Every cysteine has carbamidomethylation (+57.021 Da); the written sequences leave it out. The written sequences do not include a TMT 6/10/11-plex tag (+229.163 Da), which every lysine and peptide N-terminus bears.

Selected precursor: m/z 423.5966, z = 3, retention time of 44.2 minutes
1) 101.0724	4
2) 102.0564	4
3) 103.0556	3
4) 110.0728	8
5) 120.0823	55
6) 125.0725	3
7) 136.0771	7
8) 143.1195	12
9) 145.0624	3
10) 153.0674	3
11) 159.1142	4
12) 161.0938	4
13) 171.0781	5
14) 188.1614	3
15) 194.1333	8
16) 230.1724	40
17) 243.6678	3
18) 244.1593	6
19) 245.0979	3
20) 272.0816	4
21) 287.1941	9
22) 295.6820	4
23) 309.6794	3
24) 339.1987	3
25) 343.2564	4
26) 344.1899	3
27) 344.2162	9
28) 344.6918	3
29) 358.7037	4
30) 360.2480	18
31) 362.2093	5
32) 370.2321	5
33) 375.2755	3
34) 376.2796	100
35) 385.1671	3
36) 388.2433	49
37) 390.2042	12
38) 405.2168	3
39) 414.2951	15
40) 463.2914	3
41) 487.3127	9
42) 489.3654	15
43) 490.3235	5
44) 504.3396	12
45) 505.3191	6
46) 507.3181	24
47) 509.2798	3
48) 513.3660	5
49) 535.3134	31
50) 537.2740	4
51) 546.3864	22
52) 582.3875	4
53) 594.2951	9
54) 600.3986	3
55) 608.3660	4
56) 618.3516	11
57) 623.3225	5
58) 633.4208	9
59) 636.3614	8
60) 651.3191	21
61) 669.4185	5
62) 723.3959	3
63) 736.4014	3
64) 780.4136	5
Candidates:
1) GTFTSGLK: 99%
Modifications: only the fixed ones; Molecular formula: C52[13C]8H99N11[15N]2O16; Calculated monoisotopic mass: 1267.7542 Da; Mass error: +10.9 ppm; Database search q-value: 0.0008; Protein match: Succinate--CoA ligase [ADP-forming] subunit beta, mitochondrial (Sucla2, Q9Z2I9); Measured neutral mass: 1267.768 Da; Residues whose order the peaks leave open: none
Explained peaks:
imm F	120.0823
int SG	145.0624
cleaved tag	230.1724
b1	287.1941
a2	360.2480
b2-18	370.2321
y1	376.2796
b2	388.2433
y2	489.3654
a3	507.3181
b3	535.3134
y3	546.3864
a4	608.3660
b4-18	618.3516
y4	633.4208
b4	636.3614
b5	723.3959
b6	780.4136

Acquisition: The sample: organism: Mus musculus; material: skin; treatment: vehicle (propylene glycol, ethanol, water); time: 1 week; fraction: 4. Digestion: trypsin. These are HCD spectra acquired on Q Exactive.